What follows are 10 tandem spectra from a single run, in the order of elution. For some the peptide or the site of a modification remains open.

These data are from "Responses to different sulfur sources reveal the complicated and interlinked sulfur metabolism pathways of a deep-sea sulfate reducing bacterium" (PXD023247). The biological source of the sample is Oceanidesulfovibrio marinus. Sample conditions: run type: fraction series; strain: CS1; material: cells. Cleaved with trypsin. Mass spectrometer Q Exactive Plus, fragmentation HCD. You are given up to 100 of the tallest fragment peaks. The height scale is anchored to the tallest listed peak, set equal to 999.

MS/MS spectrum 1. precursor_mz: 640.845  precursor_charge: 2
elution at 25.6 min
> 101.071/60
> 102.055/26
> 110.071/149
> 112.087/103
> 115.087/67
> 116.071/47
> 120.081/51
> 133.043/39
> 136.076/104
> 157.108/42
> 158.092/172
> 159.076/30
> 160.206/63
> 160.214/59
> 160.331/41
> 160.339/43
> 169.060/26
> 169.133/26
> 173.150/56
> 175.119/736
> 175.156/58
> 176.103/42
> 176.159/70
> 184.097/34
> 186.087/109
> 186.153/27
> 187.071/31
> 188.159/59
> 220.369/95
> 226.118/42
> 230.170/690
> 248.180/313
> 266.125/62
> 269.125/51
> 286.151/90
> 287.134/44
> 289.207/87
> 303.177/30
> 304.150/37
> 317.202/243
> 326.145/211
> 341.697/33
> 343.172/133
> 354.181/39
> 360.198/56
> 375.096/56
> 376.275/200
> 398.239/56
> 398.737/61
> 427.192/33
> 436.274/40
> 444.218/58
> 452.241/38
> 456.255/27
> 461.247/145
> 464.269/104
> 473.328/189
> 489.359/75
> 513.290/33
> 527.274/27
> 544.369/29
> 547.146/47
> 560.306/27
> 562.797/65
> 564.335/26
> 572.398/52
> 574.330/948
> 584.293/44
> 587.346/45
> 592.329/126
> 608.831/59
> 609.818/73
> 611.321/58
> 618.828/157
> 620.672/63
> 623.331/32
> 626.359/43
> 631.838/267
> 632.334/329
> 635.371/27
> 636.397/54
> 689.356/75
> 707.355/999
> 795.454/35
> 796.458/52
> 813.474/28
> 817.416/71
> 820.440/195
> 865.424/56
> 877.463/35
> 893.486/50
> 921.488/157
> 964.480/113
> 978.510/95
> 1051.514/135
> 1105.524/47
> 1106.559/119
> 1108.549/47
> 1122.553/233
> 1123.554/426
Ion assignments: 101.071 = Imm-Q | 112.087 = Imm-R-NH3 | 120.081 = Imm-F | 157.108 = y1-H2O | 158.092 = y1-NH3 | 159.076 = int. TG | 175.119 = y1 | 186.087 = int. GQ | 230.170 = whole tag | 269.125 = int. TGQ-H2O | 286.151 = y2-NH3 | 287.134 = int. TGQ | 289.207 = a1 | 303.177 = y2 | 317.202 = b1 | 343.172 = y3-NH3 | 360.198 = y3 | 436.274 = a2 | 444.218 = y4-NH3 | 461.247 = y4 | 464.269 = b2 | 564.335 = a3 | 574.330 = y5 | 592.329 = b3 | 631.838 = p-H2O²⁺ | 632.334 = p-NH3²⁺ | 689.356 = y6 | 707.355 = b4 | 817.416 = y7 | 820.440 = b5 | 893.486 = a6 | 921.488 = b6 | 964.480 = y8 | 978.510 = b7 | 1106.559 = b8
Rank 1: (+229.16)-SFQDLTGQR
Confidence: almost certain
Formula: C52[13C]4H90N15[15N]O18
Protein: Protein phosphatase CheZ (DQK91_07090, A0A6P1ZK76)
Taxon: Oceanidesulfovibrio marinus

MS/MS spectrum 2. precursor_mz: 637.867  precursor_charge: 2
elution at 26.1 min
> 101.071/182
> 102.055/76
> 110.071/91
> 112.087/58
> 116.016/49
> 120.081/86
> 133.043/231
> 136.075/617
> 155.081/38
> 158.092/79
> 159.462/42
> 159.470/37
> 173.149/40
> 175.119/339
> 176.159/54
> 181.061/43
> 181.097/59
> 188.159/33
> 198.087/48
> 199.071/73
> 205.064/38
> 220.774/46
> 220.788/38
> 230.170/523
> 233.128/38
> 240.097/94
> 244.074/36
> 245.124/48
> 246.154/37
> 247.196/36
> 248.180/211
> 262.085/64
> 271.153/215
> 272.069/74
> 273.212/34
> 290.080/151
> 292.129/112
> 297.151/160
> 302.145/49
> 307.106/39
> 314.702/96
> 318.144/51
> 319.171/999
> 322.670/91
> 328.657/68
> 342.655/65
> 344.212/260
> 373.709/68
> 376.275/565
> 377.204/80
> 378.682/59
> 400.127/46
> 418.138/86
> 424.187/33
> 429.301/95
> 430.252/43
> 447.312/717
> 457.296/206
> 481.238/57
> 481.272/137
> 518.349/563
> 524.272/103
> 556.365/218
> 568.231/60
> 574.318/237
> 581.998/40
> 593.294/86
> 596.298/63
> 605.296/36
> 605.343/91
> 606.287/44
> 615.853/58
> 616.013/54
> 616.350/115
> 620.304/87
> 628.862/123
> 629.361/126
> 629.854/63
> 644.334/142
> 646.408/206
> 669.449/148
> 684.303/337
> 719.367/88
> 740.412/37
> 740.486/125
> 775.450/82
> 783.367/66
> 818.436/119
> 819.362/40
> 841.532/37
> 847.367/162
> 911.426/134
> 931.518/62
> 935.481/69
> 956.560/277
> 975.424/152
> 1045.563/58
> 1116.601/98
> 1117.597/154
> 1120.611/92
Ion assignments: 112.087 = Imm-R-NH3 | 158.092 = y1-NH3 | 175.119 = y1 | 230.170 = whole tag | 245.124 = y2-NH3 | 302.145 = y3-NH3 | 319.171 = y3 | 344.212 = b1 | 429.301 = a2 | 457.296 = b2 | 556.365 = b3 | 606.287 = y6 | 628.862 = p-H2O²⁺ | 629.361 = p-H2O²⁺ M+1 | 669.449 = b4 | 719.367 = y7 | 740.486 = b5 | 818.436 = y8 | 841.532 = b6 | 931.518 = y9 | 956.560 = b7
Rank 1: (+229.16)-NIVLATDGSR
Confidence: almost certain
Formula: C51[13C]4H96N15[15N]O18
Protein: Universal stress protein (DQK91_15410, A0A6P1ZFV4)
Taxon: Oceanidesulfovibrio marinus

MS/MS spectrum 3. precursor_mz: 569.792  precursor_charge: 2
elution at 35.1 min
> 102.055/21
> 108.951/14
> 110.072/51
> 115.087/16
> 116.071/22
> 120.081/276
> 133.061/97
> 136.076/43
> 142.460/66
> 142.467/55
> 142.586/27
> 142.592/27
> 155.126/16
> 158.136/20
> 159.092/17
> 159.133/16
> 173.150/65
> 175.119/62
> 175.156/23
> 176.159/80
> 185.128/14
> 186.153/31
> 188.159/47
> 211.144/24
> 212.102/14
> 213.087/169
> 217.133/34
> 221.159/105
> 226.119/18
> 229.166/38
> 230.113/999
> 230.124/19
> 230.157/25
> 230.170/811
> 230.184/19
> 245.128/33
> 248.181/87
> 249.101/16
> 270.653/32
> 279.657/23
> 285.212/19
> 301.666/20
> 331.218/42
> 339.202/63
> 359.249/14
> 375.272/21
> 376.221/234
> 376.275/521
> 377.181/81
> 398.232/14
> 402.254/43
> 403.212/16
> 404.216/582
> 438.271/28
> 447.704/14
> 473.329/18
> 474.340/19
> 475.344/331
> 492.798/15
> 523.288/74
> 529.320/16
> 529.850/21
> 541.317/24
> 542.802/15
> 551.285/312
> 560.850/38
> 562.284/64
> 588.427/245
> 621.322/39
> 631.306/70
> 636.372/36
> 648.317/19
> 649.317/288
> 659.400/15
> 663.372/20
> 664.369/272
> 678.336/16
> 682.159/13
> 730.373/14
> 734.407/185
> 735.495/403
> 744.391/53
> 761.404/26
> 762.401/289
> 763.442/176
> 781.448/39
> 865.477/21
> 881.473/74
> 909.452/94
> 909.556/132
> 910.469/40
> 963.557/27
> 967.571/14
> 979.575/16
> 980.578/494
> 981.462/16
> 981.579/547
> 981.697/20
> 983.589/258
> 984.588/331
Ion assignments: 120.081 = Imm-F | 133.061 = y1 | 212.102 = y2-H2O | 213.087 = y2-NH3 | 230.113 = y2 | 230.170 = whole tag | 331.218 = b1 | 377.181 = y3 | 402.254 = b2 | 562.284 = b3 | 621.322 = a4 | 631.306 = b4-H2O | 649.317 = b4 | 734.407 = a5 | 744.391 = b5-H2O | 762.401 = b5
Rank 1: (+229.16)-TAC(+57.02)SIFPN
Confidence: almost certain
Formula: C47[13C]4H80N11[15N]O15S

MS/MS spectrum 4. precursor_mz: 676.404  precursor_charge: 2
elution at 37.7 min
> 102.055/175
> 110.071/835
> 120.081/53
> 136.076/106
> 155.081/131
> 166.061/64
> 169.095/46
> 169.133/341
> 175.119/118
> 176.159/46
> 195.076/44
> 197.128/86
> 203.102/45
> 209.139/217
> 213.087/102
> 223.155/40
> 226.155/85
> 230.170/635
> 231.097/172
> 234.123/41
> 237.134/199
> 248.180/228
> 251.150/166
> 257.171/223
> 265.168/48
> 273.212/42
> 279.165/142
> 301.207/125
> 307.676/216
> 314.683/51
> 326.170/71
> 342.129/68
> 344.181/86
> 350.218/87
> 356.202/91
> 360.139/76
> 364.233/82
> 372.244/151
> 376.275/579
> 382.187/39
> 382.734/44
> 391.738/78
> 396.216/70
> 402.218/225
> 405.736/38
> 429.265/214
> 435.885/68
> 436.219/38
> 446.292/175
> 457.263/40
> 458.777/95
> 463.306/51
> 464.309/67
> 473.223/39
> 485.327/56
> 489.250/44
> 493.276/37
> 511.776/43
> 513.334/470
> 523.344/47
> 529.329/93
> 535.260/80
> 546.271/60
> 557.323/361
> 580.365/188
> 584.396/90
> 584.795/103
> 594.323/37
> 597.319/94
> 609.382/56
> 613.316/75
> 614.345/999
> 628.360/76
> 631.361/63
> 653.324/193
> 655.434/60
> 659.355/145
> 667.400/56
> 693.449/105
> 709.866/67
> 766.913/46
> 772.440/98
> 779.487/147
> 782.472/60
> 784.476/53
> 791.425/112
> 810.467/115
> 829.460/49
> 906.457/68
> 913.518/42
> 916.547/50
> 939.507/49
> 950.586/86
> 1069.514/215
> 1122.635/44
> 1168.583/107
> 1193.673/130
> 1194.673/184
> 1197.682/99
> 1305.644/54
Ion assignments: 120.081 = Imm-F | 230.170 = whole tag | 376.275 = y1 | 402.218 = b2 | 489.250 = b3 | 523.344 = y2 | 546.271 = b4 | 580.365 = y3 | 631.361 = a5 | 659.355 = b5 | 667.400 = p-H2O²⁺ | 693.449 = y4 | 772.440 = b6 | 829.460 = b7 | 950.586 = y7
Rank 1: (+229.16)-GN(+0.98)SGIIGFK(+229.16)
Confidence: highly likely
Formula: C56[13C]8H104N12[15N]2O17
Protein: Chemotaxis protein CheA (E8L03_05850, A0ABX6ND03)
Taxon: Oceanidesulfovibrio marinus

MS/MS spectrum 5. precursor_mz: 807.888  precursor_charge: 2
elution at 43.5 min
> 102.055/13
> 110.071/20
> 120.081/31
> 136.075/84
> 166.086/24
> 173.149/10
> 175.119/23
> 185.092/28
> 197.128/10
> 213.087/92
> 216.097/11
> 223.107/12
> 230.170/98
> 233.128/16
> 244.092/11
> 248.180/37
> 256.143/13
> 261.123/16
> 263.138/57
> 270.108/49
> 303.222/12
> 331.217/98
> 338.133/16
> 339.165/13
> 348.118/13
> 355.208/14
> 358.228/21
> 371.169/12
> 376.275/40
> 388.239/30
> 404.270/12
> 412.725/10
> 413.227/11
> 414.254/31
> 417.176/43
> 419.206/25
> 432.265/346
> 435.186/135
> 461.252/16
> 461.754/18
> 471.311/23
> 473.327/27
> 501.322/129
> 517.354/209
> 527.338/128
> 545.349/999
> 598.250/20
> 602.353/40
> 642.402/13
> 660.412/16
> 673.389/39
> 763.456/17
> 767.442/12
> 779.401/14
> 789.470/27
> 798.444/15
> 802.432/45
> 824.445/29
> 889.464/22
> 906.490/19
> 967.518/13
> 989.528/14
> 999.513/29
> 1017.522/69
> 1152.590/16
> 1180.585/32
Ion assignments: 102.055 = Imm-E | 120.081 = Imm-F | 136.075 = Imm-Y | 166.086 = y1 | 223.107 = y2 | 230.170 = whole tag | 338.133 = y3 | 358.228 = b1 | 417.176 = y4-H2O | 435.186 = y4 | 471.311 = b2 | 598.250 = y5 | 602.353 = b3 | 673.389 = b4 | 802.432 = b5 | 889.464 = b6 | 989.528 = a7 | 999.513 = b7-H2O | 1017.522 = b7 | 1152.590 = a8 | 1180.585 = b8
Rank 1: (+229.16)-QLMAESQYPDGF
Confidence: almost certain
Formula: C69[13C]4H108N15[15N]O23S
Protein: ABC transporter substrate-binding protein (DQK91_19555, A0A6P1ZEQ2)
Taxon: Oceanidesulfovibrio marinus

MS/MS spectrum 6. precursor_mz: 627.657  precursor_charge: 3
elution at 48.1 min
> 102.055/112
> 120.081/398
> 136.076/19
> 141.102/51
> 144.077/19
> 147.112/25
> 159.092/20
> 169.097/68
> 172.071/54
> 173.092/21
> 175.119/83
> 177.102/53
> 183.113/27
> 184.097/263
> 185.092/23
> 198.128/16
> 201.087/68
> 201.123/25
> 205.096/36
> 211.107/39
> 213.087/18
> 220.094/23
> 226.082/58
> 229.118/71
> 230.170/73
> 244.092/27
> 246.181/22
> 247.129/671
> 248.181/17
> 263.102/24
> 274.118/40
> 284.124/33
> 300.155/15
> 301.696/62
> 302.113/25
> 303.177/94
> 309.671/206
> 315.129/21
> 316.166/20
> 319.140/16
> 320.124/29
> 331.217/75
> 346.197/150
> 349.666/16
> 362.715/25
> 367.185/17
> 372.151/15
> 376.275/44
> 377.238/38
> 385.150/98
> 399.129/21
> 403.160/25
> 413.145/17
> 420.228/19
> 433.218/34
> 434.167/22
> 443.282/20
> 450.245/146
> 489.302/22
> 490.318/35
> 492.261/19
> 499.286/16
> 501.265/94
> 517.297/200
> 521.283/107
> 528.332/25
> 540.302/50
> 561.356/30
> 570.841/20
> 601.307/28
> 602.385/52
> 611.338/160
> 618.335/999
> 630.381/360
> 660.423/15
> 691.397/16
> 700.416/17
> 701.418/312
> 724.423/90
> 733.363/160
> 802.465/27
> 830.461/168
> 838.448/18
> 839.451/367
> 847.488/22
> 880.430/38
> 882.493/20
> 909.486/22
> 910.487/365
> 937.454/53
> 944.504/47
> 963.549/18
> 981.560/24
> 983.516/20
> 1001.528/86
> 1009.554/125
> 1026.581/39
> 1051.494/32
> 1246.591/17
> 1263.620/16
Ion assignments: 102.055 = Imm-E | 120.081 = Imm-F | 141.102 = int. PA-CO | 144.077 = int. NG-CO | 159.092 = Imm-W | 169.097 = int. PA | 172.071 = int. NG | 173.092 = int. AE-CO | 175.119 = y1 | 177.102 = int. GF-CO | 185.092 = int. DP-CO | 201.087 = int. AE | 205.096 = int. GF | 213.087 = int. DP | 226.082 = int. EN-H2O | 230.170 = whole tag | 244.092 = int. EN | 263.102 = int. FD | 284.124 = int. DPA | 303.177 = y3 | 309.671 = y6²⁺ | 315.129 = int. AEN | 316.166 = int. PAF | 319.140 = int. NGF | 320.124 = int. GFD | 331.217 = b1 | 367.185 = y7²⁺ | 372.151 = int. AENG | 433.218 = y4-NH3 | 434.167 = int. NGFD | 450.245 = y4 | 489.302 = a2 | 499.286 = b2-H2O | 517.297 = b2 | 521.283 = y5 | 601.307 = y6-NH3 | 602.385 = a3 | 618.335 = y6 | 630.381 = b3 | 701.418 = b4 | 733.363 = y7 | 802.465 = a5 | 830.461 = b5 | 880.430 = y8 | 937.454 = y9 | 944.504 = b6 | 983.516 = b7-H2O | 1001.528 = b7 | 1051.494 = y10 | 1246.591 = b9-NH3 | 1263.620 = b9
Rank 1: (+229.16)-TWLAENGFDPAFGAR
Confidence: almost certain
Formula: C84[13C]4H126N21[15N]O24
Protein: ATP-dependent Clp protease ATP-binding subunit ClpA (clpA, A0A6P1ZJ79)
Taxon: Oceanidesulfovibrio marinus

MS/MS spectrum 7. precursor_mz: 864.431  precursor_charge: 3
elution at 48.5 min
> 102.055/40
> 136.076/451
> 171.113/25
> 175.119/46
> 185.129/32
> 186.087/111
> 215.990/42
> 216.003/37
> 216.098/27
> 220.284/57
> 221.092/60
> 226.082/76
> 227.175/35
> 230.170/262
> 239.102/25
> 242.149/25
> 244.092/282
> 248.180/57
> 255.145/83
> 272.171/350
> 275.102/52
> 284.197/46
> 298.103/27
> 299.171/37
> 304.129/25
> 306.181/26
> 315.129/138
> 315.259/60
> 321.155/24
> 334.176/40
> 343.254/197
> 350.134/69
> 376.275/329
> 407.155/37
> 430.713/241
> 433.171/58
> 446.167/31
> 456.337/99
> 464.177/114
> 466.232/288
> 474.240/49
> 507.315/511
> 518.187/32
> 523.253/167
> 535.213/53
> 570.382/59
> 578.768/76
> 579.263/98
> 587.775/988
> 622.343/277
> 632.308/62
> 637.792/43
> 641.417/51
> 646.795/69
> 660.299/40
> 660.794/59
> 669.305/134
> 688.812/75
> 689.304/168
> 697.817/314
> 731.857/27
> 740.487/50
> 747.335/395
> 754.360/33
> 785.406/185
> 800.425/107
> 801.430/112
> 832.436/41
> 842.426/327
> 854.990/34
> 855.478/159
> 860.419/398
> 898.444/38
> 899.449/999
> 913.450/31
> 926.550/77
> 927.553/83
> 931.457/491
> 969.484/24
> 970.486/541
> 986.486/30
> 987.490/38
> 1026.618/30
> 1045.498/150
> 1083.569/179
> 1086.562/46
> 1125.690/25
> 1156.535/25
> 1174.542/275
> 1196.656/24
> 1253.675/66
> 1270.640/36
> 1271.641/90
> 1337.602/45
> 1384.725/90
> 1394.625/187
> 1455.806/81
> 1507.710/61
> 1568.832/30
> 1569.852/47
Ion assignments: 102.055 = Imm-E | 136.076 = Imm-Y | 171.113 = int. GL | 185.129 = int. IA | 186.087 = int. AN | 216.098 = int. NE-CO | 221.092 = int. YG | 226.082 = int. NE-H2O | 227.175 = int. LL | 230.170 = whole tag | 242.149 = int. LAG | 244.092 = int. NE | 284.197 = int. GLL | 299.171 = int. IAN | 315.129 = int. ANE | 334.176 = int. YGL | 350.134 = int. EYG | 376.275 = y1 | 407.155 = int. NEY | 464.177 = int. NEYG | 474.240 = b2 | 507.315 = y2 | 622.343 = y3 | 632.308 = b4 | 747.335 = b5 | 785.406 = y4 | 842.426 = y5 | 860.419 = b6 | 899.449 = y6 | 913.450 = b7-H2O | 931.457 = b7 | 970.486 = y7 | 1045.498 = b8 | 1083.569 = y8 | 1156.535 = b9-H2O | 1174.542 = b9 | 1196.656 = y9 | 1253.675 = y10 | 1337.602 = b10 | 1394.625 = b11 | 1507.710 = b12
Rank 1: (+229.16)-EDSADIANEYGLLAGGYDMK(+229.16) via the M+1 peak
Confidence: almost certain
Formula: C107[13C]8H178N24[15N]2O39S
Protein: Type I-E CRISPR-associated protein Cse1/CasA (casA, A0ABX6NCD6)
Taxon: Oceanidesulfovibrio marinus

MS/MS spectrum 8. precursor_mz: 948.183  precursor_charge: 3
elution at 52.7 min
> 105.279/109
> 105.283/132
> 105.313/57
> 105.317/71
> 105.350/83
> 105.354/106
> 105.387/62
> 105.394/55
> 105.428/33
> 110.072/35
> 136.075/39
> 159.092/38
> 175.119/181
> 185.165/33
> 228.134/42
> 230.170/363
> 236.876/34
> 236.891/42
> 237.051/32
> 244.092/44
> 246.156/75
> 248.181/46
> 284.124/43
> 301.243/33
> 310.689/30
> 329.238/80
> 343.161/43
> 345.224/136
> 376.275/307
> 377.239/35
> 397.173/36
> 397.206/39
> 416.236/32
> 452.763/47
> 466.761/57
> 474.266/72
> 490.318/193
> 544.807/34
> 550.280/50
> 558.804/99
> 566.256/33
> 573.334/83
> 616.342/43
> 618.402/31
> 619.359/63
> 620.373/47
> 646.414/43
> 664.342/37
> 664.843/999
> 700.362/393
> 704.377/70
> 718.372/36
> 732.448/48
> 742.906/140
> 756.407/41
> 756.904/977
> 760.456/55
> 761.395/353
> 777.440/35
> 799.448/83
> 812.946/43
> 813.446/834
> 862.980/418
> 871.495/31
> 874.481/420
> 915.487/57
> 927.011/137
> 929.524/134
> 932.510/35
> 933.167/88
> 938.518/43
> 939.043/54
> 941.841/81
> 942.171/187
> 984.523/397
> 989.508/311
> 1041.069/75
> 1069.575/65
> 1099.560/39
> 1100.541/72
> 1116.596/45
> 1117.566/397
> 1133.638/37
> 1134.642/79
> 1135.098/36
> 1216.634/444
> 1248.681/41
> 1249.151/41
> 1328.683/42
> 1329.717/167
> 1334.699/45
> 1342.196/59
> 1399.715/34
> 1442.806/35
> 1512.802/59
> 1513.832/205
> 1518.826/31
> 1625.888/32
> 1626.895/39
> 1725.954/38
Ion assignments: 175.119 = y1 | 228.134 = int. VQ | 230.170 = whole tag | 244.092 = int. QD | 246.156 = y2 | 284.124 = int. PDA | 310.689 = b3²⁺ | 343.161 = int. VQD | 345.224 = y3 | 377.239 = b1 | 397.173 = int. PSPD | 397.206 = int. PDAL | 416.236 = b5²⁺ | 466.761 = b6²⁺ | 474.266 = y4 | 558.804 = b8²⁺ | 573.334 = y5 | 620.373 = b3 | 664.843 = b10²⁺ | 700.362 = b11²⁺ | 704.377 = y6 | 756.904 = b12²⁺ | 761.395 = y7 | 813.446 = b13²⁺ | 862.980 = b14²⁺ | 874.481 = y8 | 915.487 = b6-NH3 | 927.011 = b15²⁺ | 932.510 = b6 | 941.841 = p-H2O³⁺ | 942.171 = p-NH3³⁺ | 984.523 = b16²⁺ | 989.508 = y9 | 1041.069 = b17²⁺ | 1069.575 = b18²⁺ | 1100.541 = y10-NH3 | 1116.596 = b8 | 1117.566 = y10 | 1135.098 = b19²⁺ | 1216.634 = y11 | 1249.151 = b21²⁺ | 1328.683 = b10 | 1329.717 = y12 | 1399.715 = b11 | 1442.806 = y13 | 1512.802 = b12 | 1513.832 = y14 | 1625.888 = b13 | 1626.895 = b13 M+1
Rank 1: (+229.16)-FSRPNTPSPDALIVQDLGMVEVAR via the M+1 peak
Confidence: highly likely
Formula: C122[13C]4H206N33[15N]O38S

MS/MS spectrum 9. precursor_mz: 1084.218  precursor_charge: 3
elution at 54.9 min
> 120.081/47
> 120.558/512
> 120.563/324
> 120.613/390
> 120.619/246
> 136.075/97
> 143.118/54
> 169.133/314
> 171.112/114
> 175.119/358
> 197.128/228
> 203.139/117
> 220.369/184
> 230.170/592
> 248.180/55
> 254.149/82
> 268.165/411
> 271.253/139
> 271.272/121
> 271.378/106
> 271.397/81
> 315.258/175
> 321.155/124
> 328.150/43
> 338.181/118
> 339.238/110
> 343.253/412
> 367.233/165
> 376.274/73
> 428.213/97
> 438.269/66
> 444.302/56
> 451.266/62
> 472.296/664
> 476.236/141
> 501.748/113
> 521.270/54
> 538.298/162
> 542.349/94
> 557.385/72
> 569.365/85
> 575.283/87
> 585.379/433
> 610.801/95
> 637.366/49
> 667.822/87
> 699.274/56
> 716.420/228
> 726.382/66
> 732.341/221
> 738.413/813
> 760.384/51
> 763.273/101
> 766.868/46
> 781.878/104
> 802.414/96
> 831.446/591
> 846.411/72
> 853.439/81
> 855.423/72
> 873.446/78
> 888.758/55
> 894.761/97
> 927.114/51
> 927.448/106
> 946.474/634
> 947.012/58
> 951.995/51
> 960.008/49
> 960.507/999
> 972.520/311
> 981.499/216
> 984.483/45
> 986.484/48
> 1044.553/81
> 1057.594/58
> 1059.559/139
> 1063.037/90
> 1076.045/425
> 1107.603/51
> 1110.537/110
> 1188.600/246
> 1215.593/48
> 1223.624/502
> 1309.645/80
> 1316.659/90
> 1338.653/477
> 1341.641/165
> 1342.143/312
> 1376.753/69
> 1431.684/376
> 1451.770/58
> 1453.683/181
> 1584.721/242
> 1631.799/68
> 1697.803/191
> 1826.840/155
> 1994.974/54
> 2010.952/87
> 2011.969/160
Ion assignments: 120.081 = Imm-F | 203.139 = y2 | 230.170 = whole tag | 428.213 = b5²⁺ | 476.236 = b2 | 501.748 = b6²⁺ | 569.365 = y6 | 575.283 = b7²⁺ | 610.801 = b8²⁺ | 667.822 = b9²⁺ | 726.382 = b4 | 732.341 = b10²⁺ | 781.878 = b11²⁺ | 855.423 = b5 | 951.995 = b12-NH3²⁺ | 960.507 = b12²⁺ | 984.483 = b6-H2O | 1044.553 = b14²⁺ | 1341.641 = b19²⁺ | 1342.143 = b19²⁺ M+1
Rank 1: (+229.16)-MDLHEFFANEVK(+229.16)PAM(+15.99)GC(+57.02)TEPVAVAL
Confidence: highly likely
Formula: C139[13C]8H230N32[15N]2O42S3

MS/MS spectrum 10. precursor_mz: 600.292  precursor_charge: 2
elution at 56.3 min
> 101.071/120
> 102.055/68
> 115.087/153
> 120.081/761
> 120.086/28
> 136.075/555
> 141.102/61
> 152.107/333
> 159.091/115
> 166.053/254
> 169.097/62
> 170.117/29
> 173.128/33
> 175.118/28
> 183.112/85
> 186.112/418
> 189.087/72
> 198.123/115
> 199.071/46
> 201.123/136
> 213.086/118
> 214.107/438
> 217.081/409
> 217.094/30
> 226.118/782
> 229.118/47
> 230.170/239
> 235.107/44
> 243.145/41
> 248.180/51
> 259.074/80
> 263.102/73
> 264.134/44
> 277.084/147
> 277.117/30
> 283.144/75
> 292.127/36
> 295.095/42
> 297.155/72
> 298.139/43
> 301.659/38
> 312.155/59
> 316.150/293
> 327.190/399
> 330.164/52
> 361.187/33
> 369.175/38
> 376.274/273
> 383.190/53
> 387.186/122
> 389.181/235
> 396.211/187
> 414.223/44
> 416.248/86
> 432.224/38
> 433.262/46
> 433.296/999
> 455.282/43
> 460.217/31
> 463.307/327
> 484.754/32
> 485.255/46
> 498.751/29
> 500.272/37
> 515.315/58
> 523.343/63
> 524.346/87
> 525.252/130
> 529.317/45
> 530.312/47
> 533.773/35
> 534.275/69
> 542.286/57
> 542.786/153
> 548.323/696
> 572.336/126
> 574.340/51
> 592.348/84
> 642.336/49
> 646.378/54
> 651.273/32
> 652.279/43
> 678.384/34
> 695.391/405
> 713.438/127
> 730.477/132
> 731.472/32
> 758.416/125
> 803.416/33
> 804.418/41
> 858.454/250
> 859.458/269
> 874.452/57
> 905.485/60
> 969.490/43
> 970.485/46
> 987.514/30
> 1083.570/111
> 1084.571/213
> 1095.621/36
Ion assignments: 102.055 = Imm-E | 120.081 = Imm-F | 159.091 = Imm-W | 166.053 = y1 | 230.170 = whole tag | 277.084 = y2-H2O | 295.095 = y2 | 416.248 = b1 | 515.315 = b2 | 572.336 = b3 | 758.416 = b4 | 905.485 = b5
Rank 1: (+229.16)-WVGWFEM(+15.99)
Confidence: more likely than not